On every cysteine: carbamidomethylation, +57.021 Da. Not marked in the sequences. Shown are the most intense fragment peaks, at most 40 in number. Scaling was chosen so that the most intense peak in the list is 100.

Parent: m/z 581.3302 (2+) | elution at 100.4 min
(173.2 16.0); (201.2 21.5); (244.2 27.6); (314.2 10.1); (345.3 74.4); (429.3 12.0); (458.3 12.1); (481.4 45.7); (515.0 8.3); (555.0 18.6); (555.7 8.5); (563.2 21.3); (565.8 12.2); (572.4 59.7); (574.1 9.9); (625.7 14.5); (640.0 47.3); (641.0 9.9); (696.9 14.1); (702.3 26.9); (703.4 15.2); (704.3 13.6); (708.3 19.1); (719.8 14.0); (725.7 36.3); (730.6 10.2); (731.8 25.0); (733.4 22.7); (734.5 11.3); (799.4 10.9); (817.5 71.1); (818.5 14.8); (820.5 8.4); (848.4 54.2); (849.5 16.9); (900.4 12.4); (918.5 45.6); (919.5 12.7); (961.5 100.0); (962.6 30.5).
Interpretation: SLLDFQITPK
Estimated confidence: 0.99
Modified residues: none
Elemental formula: C54H88N12O16
Calculated monoisotopic mass: 1160.6441 Da
From protein: Cholesteryl ester transfer protein (CETP, P11597)
Location: 400-409
Organism: Homo sapiens
Measured neutral mass: 1160.646 Da
Cleavage: one end was not made by the enzyme
Residues the ladder does not order: S1-L2, F5-Q6, P9-K10
Interpreted peaks:
173.2,a2
201.2,b2
244.2,y2
314.2,b3
345.3,y3
429.3,b4
458.3,y4
481.4,y8++
572.4,precursor-H2O++
733.4,y6
734.5,y6 13C
799.4,b7-H2O
817.5,b7
818.5,b7 13C
848.4,y7
849.5,y7 13C
900.4,b8-H2O
918.5,b8
919.5,b8 13C
961.5,y8
962.6,y8 13C

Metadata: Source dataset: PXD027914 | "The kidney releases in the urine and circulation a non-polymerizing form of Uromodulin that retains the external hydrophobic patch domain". Sample species: Homo sapiens. The digestion used trypsin. Fragmentation | CID. Low-resolution MS/MS; allow 0.5 m/z on fragment masses.